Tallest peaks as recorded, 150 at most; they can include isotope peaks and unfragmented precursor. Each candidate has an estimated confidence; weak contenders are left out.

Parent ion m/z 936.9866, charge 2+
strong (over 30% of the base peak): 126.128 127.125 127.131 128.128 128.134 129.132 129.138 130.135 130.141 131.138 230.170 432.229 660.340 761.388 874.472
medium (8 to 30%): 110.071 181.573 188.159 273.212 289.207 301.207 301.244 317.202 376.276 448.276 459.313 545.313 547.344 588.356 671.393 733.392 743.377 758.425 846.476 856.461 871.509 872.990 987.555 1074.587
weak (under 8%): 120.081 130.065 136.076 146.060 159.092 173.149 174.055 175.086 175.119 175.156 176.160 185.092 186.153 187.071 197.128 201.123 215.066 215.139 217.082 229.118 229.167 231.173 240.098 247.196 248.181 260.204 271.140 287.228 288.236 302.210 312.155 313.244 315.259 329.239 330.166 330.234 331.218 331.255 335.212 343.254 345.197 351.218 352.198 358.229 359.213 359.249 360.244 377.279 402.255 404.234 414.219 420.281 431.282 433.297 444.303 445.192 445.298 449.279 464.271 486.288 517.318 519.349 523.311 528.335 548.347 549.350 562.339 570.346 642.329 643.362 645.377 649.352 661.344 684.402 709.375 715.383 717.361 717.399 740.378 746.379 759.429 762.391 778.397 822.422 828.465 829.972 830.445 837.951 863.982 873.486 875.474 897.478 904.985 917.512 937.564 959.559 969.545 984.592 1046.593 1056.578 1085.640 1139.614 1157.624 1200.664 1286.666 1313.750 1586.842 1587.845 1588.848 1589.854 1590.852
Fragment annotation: whole tag at 230.17, b4 at 660.34, reporter ion at 130.14, reporter ion at 126.13, reporter ion at 127.13, b2 at 432.23, reporter ion at 129.14, reporter ion at 128.13, reporter ion at 131.14, reporter ion at 127.13, reporter ion at 129.13, reporter ion at 128.13, reporter ion at 130.14, b5 at 761.39, b6 at 874.47, y1 at 376.28, b7 at 987.56, y2-CH4SO at 459.31, a6 at 846.48, y3-CH4SO at 588.36, b5-H2O at 743.38, b6-H2O at 856.46, b1 at 317.20, b3 at 545.31, b8 at 1074.59, a1 at 289.21, a5 at 733.39, whole tag isotope at 231.17, b8-H2O at 1056.58, a3 at 517.32, b10-CH4SO at 1286.67, a7 at 959.56, b9-CH4SO at 1157.62, a8 at 1046.59, b2-H2O at 414.22, b4-H2O at 642.33, y1 isotope at 377.28, y5-CH4SO at 822.42, b7-H2O at 969.55, b4 isotope at 661.34, int(LDT) at 330.17, a2 at 404.23, parent-CH4SO++ at 904.99, int(LDT-H2O) at 312.16, int(DLDT) at 445.19, b5 isotope at 762.39, y2 at 523.31, b6 isotope at 875.47, y1-NH3 at 359.25
Proposed peptide: (+229.16)-SDLDTLLSM(+15.99)EM(+15.99)K(+229.16)
Reliability: 99%
Other candidates: n/a
Mods: a TMT 6/10/11-plex tag on the N-terminus, oxidation on M9, oxidation on M11 and a TMT 6/10/11-plex tag on K12
Molecular formula: C73[13C]8H139N15[15N]2O28S2
Precursor mass error: -2.1 ppm
Backbone bonds with an ion: 10 of 11
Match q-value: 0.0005
Organism: Mus musculus
Measured neutral mass: 1871.959 Da
Order not shown by the fragments: M9-E10

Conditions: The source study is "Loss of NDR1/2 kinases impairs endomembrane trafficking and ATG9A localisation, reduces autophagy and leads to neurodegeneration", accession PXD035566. Sample organism: Mus musculus. Sample details: strain: C57BL/6J background; material: hippocampus; time: postnatal day 20; extract: total proteome (phospho-enrichment flow-through), high-pH reversed-phase fraction; tmt mix: 5 control and 5 Ndr1/2 double knockout hippocampi; fraction: high-pH fraction 4. Enzymatic digestion was performed using trypsin. Measured on Orbitrap Eclipse (HCD).